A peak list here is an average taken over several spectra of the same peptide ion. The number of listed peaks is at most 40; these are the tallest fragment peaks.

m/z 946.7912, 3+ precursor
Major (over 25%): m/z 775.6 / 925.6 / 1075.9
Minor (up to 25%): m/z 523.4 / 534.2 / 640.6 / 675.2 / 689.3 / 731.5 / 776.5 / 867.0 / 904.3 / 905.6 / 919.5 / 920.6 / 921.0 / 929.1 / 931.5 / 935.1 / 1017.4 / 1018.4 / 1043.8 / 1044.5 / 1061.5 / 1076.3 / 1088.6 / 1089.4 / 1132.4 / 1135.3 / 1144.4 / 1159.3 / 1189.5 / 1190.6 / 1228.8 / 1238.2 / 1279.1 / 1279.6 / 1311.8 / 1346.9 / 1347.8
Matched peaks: [(523.4, "y5+"), (904.3, "y8+ +EHD"), (1017.4, "y9+ +L"), (1088.6, "y10+ +A"), (1189.5, "y11+ +T"), (1075.9, "y20++"), (1144.4, "y21++ +H"), (689.3, "b6+"), (1132.4, "b10+"), (1279.6, "b11+ +F"), (1346.9, "b25++"), (534.2, "b5-H2O+"), (731.5, "b13-H2O++"), (867.0, "b16-H2O++ or y24+++"), (1018.4, "y9+ M+1"), (1089.4, "y10+ M+1"), (1190.6, "y11+ M+1")]
Rank 1: C(pyrocam)PPTLHPM(ox)AQFSLAVTALEHDSAFAK
Assignment confidence: 90%
PTMs: cyclised carbamidomethylation on C1 and oxidation on M8
Calculated monoisotopic mass: 2837.3517 Da
Matched intensity: 41%
Protein's organism: Schizosaccharomyces pombe
Order taken from the database: C1-L5, P7-Q10, S12-V15, E19-D21, S22-A25

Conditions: The sample is from Schizosaccharomyces pombe. Tandem mass spectra were obtained by CID. MS2 resolution: low (0.5 m/z tolerance).